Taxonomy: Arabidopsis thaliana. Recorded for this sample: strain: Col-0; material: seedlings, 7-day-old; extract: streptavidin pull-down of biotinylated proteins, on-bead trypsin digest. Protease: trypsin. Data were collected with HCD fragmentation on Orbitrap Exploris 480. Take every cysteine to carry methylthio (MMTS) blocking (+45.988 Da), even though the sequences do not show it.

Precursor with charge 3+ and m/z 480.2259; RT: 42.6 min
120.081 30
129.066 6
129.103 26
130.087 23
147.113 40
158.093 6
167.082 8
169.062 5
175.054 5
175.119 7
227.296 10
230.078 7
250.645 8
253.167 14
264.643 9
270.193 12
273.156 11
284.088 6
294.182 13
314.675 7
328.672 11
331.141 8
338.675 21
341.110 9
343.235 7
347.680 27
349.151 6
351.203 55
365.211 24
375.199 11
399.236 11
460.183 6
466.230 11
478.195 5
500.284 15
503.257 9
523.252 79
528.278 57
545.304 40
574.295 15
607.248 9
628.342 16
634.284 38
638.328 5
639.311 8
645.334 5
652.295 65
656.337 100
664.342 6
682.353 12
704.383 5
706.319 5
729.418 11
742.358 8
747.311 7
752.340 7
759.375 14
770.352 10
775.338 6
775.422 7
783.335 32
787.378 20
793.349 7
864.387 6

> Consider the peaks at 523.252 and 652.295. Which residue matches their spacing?
Difference 129.043, in line with glutamate (E) (residue mass 129.043).

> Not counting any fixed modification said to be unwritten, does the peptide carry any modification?
Modifications to report: none.

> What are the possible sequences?
LREEQMEGDGFK (high)

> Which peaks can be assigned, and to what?
147.113	y1+ +K
294.182	y2+ +F
351.203	y3+ +G
466.230	y4+ +D
523.252	y5+ +G
652.295	y6+ +E
783.335	y7+ +M
270.193	b2+ +LR
399.236	b3+ +E
528.278	b4+ +E
264.643	b4++
656.337	b5+ +Q
328.672	b5++
787.378	b6+ +M
129.103	y1-H2O+
130.087	y1-NH3+
634.284	y6-H2O+
253.167	b2-NH3+
638.328	b5-H2O+
639.311	b5-NH3+
770.352	b6-NH3+
500.284	a4+
628.342	a5+
230.078	int. GDG
120.081	F immonium

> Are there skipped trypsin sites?
After R2; 1 in total.

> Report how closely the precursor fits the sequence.
Theoretical m/z = 480.2259, thus error = 0.0 ppm.

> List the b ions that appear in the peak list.
b2, b3, b4, b5 and b6.

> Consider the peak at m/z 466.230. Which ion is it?
The ion at m/z 466.230 is y4+, corresponding to the last 4 residues (DGFK), charge 1+.